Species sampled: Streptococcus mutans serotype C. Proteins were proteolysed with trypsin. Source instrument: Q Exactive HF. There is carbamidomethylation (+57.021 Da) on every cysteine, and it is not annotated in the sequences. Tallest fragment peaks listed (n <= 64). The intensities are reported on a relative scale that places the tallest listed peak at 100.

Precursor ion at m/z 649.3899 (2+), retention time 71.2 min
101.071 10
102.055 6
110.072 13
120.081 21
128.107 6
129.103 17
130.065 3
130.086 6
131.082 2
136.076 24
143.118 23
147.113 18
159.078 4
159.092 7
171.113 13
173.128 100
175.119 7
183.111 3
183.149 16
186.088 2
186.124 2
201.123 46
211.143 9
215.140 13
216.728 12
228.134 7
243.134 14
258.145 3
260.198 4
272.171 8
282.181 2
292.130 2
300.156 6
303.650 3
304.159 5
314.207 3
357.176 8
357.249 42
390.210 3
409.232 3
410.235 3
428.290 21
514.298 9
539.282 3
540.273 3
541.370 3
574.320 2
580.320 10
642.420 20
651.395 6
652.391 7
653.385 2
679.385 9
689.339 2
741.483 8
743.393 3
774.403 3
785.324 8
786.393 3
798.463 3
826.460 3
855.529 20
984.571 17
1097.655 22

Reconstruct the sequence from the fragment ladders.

From precursor m/z 649.3899 and charge 2+, the neutral mass comes to 1296.765 Da.

y-ion ladder, read starting at the C-terminus, from H2O plus a proton (19.018):
y1 147.113: +128.095 = K
y2 260.198: +113.085 = L/I
y3 357.249: +97.051 = P
y4 428.290: +71.041 = A
y5 541.370: +113.080 = L/I
y6 642.420: +101.050 = T
y7 741.483: +99.063 = V
y8 855.529: +114.046 = N
y9 984.571: +129.042 = E
y10 1097.655: +113.084 = L/I
Difference between MH+ and the last y ion: 200.12 = a gap consistent with L/I + S, or T + V

b ladder as read from the N-terminus, with a proton (1.007) as the base:
b2 201.123: +200.116 = a gap consistent with L/I + S, or T + V
b3 314.207: +113.084 = L/I

Combined: (200.116 Da)LENVTLAPLK. These steps give only the mass of each gap. L stands for leucine or isoleucine, which have the same mass.

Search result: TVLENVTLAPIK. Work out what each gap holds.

200.116 = TV (calculated 200.116)
Whole peptide: calculated 1296.765 Da, measured 1296.765.

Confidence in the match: 0.99
Matched peaks: 102.055 -> imm(E) | 129.103 -> y1-H2O | 130.086 -> y1-NH3 | 147.113 -> y1 | 173.128 -> a2 | 183.111 -> b2-H2O | 183.149 -> internal PI-CO | 201.123 -> b2 | 211.143 -> internal PI | 215.140 -> internal TL | 243.134 -> internal LE | 260.198 -> y2 | 282.181 -> internal LAP | 314.207 -> b3 | 357.176 -> internal LEN | 357.249 -> y3 | 428.290 -> y4 | 539.282 -> b5-H2O | 541.370 -> y5 | 642.420 -> y6 | 741.483 -> y7 | 855.529 -> y8 | 984.571 -> y9 | 1097.655 -> y10